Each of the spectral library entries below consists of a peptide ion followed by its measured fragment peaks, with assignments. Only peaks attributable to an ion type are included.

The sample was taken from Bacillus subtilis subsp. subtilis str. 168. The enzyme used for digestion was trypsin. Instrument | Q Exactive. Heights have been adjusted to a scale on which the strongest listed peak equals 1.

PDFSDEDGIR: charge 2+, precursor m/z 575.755
102.055/0.157 <imm(E)>;
120.081/1.000 <imm(F)>;
175.119/0.610 <y1>;
185.093/0.520 <a2>;
213.088/0.698 <b2>;
345.224/0.436 <y3>;
360.158/0.189 <b3>;
460.254/0.153 <y4>;
589.293/0.185 <y5>;
704.319/0.107 <y6>;
791.349/0.392 <y7>;
938.423/0.745 <y8>;
1053.448/0.473 <y9>
Chance of being right: 0.99